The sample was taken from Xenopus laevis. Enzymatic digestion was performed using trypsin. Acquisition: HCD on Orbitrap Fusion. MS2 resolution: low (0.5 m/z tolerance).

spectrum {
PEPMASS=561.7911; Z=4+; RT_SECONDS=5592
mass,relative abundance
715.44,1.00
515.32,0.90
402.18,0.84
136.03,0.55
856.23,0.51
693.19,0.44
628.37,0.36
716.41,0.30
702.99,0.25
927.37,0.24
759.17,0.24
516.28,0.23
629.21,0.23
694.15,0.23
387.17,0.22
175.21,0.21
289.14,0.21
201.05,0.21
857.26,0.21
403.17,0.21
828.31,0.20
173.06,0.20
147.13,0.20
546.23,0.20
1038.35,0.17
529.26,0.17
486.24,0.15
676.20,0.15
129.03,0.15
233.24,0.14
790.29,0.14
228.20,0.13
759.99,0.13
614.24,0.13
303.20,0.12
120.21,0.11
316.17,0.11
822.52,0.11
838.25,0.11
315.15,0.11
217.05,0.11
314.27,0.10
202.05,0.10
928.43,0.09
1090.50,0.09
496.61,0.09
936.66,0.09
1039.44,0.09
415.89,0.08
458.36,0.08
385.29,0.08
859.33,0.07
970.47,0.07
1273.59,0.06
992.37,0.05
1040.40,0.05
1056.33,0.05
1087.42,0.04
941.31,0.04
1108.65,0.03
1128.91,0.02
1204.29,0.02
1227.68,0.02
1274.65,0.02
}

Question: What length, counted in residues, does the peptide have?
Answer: The peptide has 19 residues.

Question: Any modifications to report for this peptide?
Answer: No, none.

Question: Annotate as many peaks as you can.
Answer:
  120.21 immonium F
  136.03 immonium Y
  175.21 y1
  217.05 b2
  303.20 y2
  316.17 b3
  387.17 b4
  402.18 y9^3
  486.24 b5
  529.26 y4
  614.24 b6
  676.20 y5
  702.99 y11^2
  715.44 y18^3
  759.17 y12^2
  790.29 y6
  822.52 b8-H2O
  927.37 y7
  928.43 y7 M+1
  1090.50 y8

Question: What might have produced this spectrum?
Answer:
1. TDVAVQIISNLYHNFPEQR	99%

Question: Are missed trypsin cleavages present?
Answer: No missed sites.

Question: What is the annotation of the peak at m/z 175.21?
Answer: m/z 175.21 is labelled y1, which refers to the last residue (R), charge 1+.

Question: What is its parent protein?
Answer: RNA helicase aquarius (aqr.L, A0A1L8FAT2), residues 816 to 834.

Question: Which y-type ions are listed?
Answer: y1, y2, y4, y5, y6, y7, y8, y9, y11, y12 and y18.